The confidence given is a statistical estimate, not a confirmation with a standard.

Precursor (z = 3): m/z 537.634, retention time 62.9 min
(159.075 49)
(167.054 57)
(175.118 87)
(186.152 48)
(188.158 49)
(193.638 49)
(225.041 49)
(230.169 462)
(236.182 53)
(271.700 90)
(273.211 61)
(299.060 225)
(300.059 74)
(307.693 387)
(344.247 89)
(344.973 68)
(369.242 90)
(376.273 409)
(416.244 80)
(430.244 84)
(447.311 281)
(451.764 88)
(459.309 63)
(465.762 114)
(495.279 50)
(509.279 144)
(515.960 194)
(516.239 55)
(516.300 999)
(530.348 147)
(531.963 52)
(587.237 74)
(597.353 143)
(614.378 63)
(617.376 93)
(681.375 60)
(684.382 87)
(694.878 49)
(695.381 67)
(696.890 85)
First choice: [TMT6plex]-RLDSASASM[Oxidation]AK[TMT6plex]
Est. probability: 0.99
PTMs: a TMT 6/10/11-plex tag on the N-terminus, oxidation on M9 and a TMT 6/10/11-plex tag on K11
Calculated monoisotopic mass: 1609.8863 Da
Explained intensity: 65%
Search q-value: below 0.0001
Protein: Long-chain specific acyl-CoA dehydrogenase, mitochondrial (Acadl, P15650)
Precursor neutral mass: 1609.880 Da
Explained peaks:
(159.075 49) "n/a"
(167.054 57) "n/a"
(175.118 87) "n/a"
(186.152 48) "n/a"
(188.158 49) "n/a"
(193.638 49) "b1++"
(225.041 49) "n/a"
(230.169 462) "tag ion"
(236.182 53) "n/a"
(271.700 90) "n/a"
(273.211 61) "n/a"
(299.060 225) "n/a"
(300.059 74) "n/a"
(307.693 387) "b3++"
(344.247 89) "n/a"
(344.973 68) "n/a"
(369.242 90) "n/a"
(376.273 409) "y1"
(416.244 80) "n/a"
(430.244 84) "b6++"
(447.311 281) "y2"
(451.764 88) "n/a"
(459.309 63) "n/a"
(465.762 114) "b7++"
(495.279 50) "n/a"
(509.279 144) "b8++"
(515.960 194) "n/a"
(516.239 55) "n/a"
(516.300 999) "prec-CH4SO+++"
(530.348 147) "y3-CH4SO"
(531.963 52) "prec-NH3+++"
(587.237 74) "n/a"
(597.353 143) "b3-NH3"
(614.378 63) "b3"
(617.376 93) "y4-CH4SO"
(681.375 60) "y4"
(684.382 87) "b4-NH3"
(694.878 49) "n/a"
(695.381 67) "n/a"
(696.890 85) "n/a"

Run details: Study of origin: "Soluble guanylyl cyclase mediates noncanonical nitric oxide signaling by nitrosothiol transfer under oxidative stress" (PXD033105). The study's record names Mus musculus and Rattus norvegicus. Digestion enzyme: trypsin. The spectra were recorded on Q Exactive HF.